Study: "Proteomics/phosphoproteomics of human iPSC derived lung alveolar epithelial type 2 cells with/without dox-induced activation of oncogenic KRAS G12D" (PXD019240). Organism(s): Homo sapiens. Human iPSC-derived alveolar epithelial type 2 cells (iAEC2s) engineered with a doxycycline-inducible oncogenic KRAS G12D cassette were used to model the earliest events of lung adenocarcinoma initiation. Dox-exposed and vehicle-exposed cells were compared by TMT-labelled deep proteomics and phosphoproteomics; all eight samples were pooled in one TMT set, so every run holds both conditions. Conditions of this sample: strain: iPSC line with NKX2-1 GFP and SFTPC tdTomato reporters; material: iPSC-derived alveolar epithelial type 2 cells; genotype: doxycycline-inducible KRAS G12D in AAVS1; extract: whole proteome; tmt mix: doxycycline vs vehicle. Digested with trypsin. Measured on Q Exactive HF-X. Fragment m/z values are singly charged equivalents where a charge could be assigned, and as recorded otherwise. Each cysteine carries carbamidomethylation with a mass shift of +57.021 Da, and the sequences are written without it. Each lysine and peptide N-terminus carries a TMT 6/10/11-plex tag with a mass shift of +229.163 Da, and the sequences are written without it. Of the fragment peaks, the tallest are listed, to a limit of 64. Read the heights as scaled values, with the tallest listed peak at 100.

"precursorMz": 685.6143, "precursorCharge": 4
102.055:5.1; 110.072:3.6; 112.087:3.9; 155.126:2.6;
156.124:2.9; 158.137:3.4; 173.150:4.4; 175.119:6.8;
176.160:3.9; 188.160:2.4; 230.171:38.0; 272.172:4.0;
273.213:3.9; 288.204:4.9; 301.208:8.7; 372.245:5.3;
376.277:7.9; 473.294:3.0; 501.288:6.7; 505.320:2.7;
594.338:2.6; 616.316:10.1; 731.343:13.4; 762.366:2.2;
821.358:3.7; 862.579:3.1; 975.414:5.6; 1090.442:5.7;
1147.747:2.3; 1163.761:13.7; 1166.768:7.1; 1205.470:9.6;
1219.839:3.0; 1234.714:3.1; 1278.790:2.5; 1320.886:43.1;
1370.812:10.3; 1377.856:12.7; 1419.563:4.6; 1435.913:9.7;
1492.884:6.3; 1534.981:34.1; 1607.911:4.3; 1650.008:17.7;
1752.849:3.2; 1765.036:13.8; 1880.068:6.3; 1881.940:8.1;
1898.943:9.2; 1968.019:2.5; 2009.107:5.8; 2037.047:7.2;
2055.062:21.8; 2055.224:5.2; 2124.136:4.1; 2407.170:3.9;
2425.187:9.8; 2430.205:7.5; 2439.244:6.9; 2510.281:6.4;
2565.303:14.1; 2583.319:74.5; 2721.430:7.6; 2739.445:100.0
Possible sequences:
#1 AAEDDEDDDVDTKKQ(deam)K - 0.99
Modified residues: deamidation on Q15
Calculated monoisotopic mass: 2738.4269 Da
Cleavages seen: 15 of 15
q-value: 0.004
Source protein: Prothymosin alpha (PTMA, P06454)
Neutral mass: 2738.428 Da
Stretches of unproven order: none
Fragment annotation: y1 376.277 | y2 505.320 | y3 862.579 | y4 1219.839 | y5 1320.886 | y6 1435.913 | y7 1534.981 | y8 1650.008 | y9 1765.036 | y10 1880.068 | y11 2009.107 | y12 2124.136 | y15 2439.244 | b1 301.208 | b2 372.245 | b3 501.288 | b4 616.316 | b5 731.343 | b7 975.414 | b8 1090.442 | b9 1205.470 | b11 1419.563 | a1 273.213 | a3 473.294 | precursor 2739.445 | E immonium 102.055 | tag ion 230.171